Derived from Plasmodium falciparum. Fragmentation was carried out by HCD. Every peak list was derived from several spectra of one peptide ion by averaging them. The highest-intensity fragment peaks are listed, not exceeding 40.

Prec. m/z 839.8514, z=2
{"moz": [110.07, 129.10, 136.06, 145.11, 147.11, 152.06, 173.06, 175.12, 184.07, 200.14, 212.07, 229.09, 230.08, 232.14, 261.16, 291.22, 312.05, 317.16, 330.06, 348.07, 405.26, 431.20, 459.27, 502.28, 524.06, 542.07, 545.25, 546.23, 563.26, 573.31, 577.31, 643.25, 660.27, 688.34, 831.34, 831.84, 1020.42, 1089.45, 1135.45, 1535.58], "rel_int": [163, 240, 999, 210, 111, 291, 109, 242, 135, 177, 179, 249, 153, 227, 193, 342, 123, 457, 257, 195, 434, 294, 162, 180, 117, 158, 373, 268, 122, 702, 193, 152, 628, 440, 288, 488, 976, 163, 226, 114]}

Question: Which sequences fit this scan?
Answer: (itraq4)-GDNNNGC(cam)DDNNIGR (confidence 0.99)

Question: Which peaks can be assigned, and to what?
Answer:
cleaved tag: 145.11
y(1): 175.12
y(2): 232.14
b(2): 317.16
b(3): 431.20
y(4): 459.27
b(4): 545.25
y(5): 573.31
y(6): 688.34
p-NH3 2+: 831.34
p-NH3 2+ 13C: 831.84
y(9): 1020.42

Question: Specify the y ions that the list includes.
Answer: y1, y2, y4, y5, y6 and y9.

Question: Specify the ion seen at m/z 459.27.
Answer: The peak at m/z 459.27 belongs to y(4), i.e. the last 4 residues (NIGR), charge 1+.

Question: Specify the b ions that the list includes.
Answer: b2, b3 and b4.